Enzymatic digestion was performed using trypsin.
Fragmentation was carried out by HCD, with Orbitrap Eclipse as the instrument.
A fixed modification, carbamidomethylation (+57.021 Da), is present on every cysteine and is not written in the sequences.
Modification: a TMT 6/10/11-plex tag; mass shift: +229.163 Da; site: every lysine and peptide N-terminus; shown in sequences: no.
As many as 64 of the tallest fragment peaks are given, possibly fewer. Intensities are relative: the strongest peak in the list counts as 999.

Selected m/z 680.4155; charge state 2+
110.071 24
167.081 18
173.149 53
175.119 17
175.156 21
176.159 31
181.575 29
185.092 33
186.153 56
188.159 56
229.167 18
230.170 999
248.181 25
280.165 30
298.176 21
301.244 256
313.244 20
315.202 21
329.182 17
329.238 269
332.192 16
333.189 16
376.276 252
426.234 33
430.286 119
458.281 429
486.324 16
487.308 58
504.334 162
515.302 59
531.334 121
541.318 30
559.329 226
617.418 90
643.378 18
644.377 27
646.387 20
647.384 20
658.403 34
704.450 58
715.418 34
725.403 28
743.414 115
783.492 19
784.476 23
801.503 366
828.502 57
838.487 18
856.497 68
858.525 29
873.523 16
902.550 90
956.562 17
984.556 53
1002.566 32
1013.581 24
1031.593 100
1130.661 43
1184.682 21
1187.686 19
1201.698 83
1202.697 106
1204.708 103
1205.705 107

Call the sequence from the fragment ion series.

The precursor at m/z 680.4155, charge 2+, has a neutral mass of 1358.816 Da.

Here is the y series, read from the C-terminus and starting from water plus a proton (19.018):
y1 376.276: +357.258 = K(+229.16)
y2 504.334: +128.058 = Q
y3 617.418: +113.084 = L/I
y4 704.450: +87.032 = S
y5 801.503: +97.053 = P
y6 902.550: +101.047 = T
y7 1031.593: +129.043 = E
How far from the last y ion to MH+? 328.23 = V with the terminal +229.16

The b-ion series, read from the N-terminus, with a start of 1.007 (one proton):
b1 329.238: +328.231 = V with the terminal +229.16
b2 458.281: +129.043 = E
b3 559.329: +101.048 = T
b5 743.414: +184.085 = a gap, perhaps P + S
b6 856.497: +113.083 = L/I
b7 984.556: +128.059 = Q
Beyond the last b ion, up to the whole peptide (MH+, less water): 357.26 = K(+229.16)

We match the spectrum to VETPSLQK, calculated mass 1358.818 Da. The ladders do not distinguish L from I.

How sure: firm
Annotation:
| m/z | ion |
|---|---|
| 167.081 | int. PS-H2O |
| 185.092 | int. PS |
| 230.170 | cleaved tag |
| 280.165 | int. PSL-H2O |
| 298.176 | int. PSL |
| 301.244 | a1 |
| 329.182 | int. SLQ |
| 329.238 | b1 |
| 376.276 | y1 |
| 426.234 | int. PSLQ |
| 430.286 | a2 |
| 458.281 | b2 |
| 486.324 | y2-H2O |
| 487.308 | y2-NH3 |
| 504.334 | y2 |
| 531.334 | a3 |
| 541.318 | b3-H2O |
| 559.329 | b3 |
| 617.418 | y3 |
| 704.450 | y4 |
| 715.418 | a5 |
| 725.403 | b5-H2O |
| 743.414 | b5 |
| 783.492 | y5-H2O |
| 784.476 | y5-NH3 |
| 801.503 | y5 |
| 828.502 | a6 |
| 838.487 | b6-H2O |
| 856.497 | b6 |
| 902.550 | y6 |
| 956.562 | a7 |
| 984.556 | b7 |
| 1013.581 | y7-H2O |
| 1031.593 | y7 |